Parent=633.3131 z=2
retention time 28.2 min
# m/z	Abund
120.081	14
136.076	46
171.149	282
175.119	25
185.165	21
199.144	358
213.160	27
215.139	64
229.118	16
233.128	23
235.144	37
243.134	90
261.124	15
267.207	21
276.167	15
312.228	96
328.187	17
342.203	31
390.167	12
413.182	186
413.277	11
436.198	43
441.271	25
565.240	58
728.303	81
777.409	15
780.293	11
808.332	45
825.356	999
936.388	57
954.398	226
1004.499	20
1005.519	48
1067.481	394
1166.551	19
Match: VVLEPYEC[Carbamidomethyl]TR
Certainty: 99%
Modifications: carbamidomethylation on C8
Formula: C55H88N14O18S
Monoisotopic mass: 1264.6122 Da
Bond coverage: 9 of 9
Protein's organism: Flavobacterium johnsoniae
Peak labels: 825.356 y6+, 1067.481 y8+, 199.144 b2+, 171.149 a2+, 954.398 y7+, 413.182 y6++, 312.228 b3+, 243.134 internal LE, 728.303 y5+, 215.139 internal LE-CO, 565.240 y4+, 936.388 y7-H2O+, 136.076 immonium Y, 808.332 y6-NH3+, 436.198 y3+, 342.203 internal VLE, 213.160 internal VL, 441.271 b4+, 175.119 y1+, 233.128 internal PY-CO, 185.165 internal VL-CO, 1166.551 y9+, 261.124 internal PY, 276.167 y2+, 390.167 internal EPY, 413.277 a4+

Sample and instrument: Taxon: Flavobacterium johnsoniae UW101. Recorded for this sample: strain: UW101; extract: SDS-PAGE gel bands, trypsin digest. The peptides result from digestion with trypsin. Instrument: Orbitrap Fusion Lumos.